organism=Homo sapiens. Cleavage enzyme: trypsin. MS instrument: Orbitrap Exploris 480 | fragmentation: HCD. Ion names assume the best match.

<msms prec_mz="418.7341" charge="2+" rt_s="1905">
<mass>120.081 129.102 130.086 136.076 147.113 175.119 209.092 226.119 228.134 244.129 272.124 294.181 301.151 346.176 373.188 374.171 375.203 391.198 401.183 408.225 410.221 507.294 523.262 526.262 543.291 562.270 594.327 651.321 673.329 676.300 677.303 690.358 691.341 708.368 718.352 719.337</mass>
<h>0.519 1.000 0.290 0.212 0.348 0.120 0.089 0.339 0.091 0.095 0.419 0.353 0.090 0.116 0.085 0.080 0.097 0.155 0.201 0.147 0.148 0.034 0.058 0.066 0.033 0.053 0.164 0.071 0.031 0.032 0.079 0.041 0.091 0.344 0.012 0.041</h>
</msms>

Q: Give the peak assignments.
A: 120.08 is imm. F | 129.10 is y1-H2O | 130.09 is y1-NH3 | 147.11 is y1 | 226.12 is b2-NH3 | 294.18 is y2 | 301.15 is int. NSV | 346.18 is y6-NH3 2+ | 391.20 is y3-NH3 | 408.23 is y3 | 410.22 is precursor-NH3 2+ | 507.29 is y4 | 526.26 is b5-NH3 | 543.29 is b5 | 594.33 is y5 | 673.33 is b6-NH3 | 690.36 is b6 | 691.34 is y6-NH3 | 708.37 is y6

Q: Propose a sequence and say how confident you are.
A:
  KNSVNFK (0.99)

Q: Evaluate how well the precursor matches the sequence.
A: With a calculated m/z of 418.7349, the error comes to -1.9 ppm.

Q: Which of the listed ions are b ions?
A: b5 and b6.

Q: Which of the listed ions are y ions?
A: y1, y2, y3, y4, y5 and y6.